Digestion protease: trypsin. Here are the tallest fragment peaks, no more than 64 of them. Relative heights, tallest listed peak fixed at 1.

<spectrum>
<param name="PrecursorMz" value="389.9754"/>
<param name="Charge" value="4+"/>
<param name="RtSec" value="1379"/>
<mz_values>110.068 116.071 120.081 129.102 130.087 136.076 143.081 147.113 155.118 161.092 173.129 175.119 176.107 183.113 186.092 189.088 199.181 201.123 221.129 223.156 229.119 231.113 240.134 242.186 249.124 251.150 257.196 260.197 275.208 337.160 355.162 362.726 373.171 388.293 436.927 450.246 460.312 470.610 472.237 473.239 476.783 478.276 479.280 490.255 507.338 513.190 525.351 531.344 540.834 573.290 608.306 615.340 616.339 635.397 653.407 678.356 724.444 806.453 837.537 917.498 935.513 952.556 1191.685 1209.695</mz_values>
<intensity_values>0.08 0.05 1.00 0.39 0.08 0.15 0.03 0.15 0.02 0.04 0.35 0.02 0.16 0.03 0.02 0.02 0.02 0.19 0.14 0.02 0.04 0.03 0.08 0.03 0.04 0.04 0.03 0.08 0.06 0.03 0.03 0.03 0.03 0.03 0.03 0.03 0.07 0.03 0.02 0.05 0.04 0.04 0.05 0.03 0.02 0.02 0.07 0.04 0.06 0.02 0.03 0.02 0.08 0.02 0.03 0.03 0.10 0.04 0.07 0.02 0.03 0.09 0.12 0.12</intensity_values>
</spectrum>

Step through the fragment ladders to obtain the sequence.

The precursor, m/z 389.9754 with charge state 4+, has neutral mass 1555.872 Da.

From the C-terminus, the y series, with water plus one proton (19.018) as its origin:
y1 147.113: +128.095 = K
y2 275.208: +128.095 = K
y3 388.293: +113.085 = L/I
y4 525.351: +137.058 = H
y5 653.407: +128.056 = Q
y6 724.444: +71.037 = A
y7 837.537: +113.093 = L/I
y8 952.556: +115.019 = D
y10 1209.695: +257.139 = possibly E + K, or R + T
From the last y ion to the intact peptide (MH+): 347.18 = a stretch of undetermined residues

Together the steps give [347.18 Da][257.139 Da]DLAQHLKK, with each open stretch written as its mass. Each L may be isoleucine.

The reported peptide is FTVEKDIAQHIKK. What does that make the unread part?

FTV accounts for the 347.18 gap (calc. 347.185).
EK accounts for the 257.139 gap (calc. 257.138).
Whole peptide: calculated 1555.872 Da, measured 1555.872.

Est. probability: 99%
Ion assignments:
120.081 → imm. F
129.102 → y1-H2O
130.087 → y1-NH3
147.113 → y1
173.129 → internal TV-CO
183.113 → internal TV-H2O
201.123 → internal TV
221.129 → a2
223.156 → internal HI-CO
229.119 → internal VE
231.113 → b2-H2O
242.186 → internal IK
249.124 → b2
251.150 → internal HI
257.196 → y2-H2O
275.208 → y2
337.160 → internal AQH
355.162 → internal EKD-H2O
362.726 → y6²⁺
373.171 → internal EKD
388.293 → y3
436.927 → y11³⁺
450.246 → internal IAQH
470.610 → y12³⁺
472.237 → internal VEKD
476.783 → y8²⁺
507.338 → y4-H2O
525.351 → y4
540.834 → y9²⁺
653.407 → y5
724.444 → y6
837.537 → y7
952.556 → y8
1191.685 → y10-H2O
1209.695 → y10